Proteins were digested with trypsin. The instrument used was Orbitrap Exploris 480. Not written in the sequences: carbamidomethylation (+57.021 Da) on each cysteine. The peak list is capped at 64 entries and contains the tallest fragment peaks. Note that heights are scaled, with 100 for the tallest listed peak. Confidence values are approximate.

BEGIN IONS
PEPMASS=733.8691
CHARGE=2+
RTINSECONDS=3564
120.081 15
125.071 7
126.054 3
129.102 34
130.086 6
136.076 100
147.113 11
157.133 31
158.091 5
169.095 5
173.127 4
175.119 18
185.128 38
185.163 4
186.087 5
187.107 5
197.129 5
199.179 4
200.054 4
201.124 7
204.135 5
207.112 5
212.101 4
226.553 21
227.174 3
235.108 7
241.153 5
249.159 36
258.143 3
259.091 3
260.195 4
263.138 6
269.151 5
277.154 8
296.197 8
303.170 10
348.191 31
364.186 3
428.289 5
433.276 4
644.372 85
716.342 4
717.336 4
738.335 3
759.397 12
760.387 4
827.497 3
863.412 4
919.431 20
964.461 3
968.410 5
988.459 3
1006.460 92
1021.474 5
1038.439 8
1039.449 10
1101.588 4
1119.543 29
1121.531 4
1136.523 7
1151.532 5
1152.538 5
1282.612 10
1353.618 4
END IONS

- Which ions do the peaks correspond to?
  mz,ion
136.076,imm. Y
157.133,a2
158.091,y1-NH3
173.127,internal-IS-CO
175.119,y1
185.128,b2
201.124,internal-IS
207.112,internal-AY-CO
235.108,internal-AY
249.159,internal-YI-CO
277.154,internal-YI
348.191,b3
364.186,internal-YIS
644.372,y6
759.397,y7
919.431,y8
988.459,y9-H2O
1006.460,y9
1119.543,y10
1282.612,y11

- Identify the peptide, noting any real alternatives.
  - IAYISCDPSTLAR	very high

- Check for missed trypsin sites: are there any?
  Count: 0.

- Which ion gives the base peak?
  Peak at m/z 136.076, assigned imm. Y: the immonium ion of tyrosine.

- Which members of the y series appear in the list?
  y1, y6, y7, y8, y9, y10 and y11.

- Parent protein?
  23S rRNA (Uracil-5-)-methyltransferase RumA (Ferpe_0753, H9UBH8), residues 409 to 421.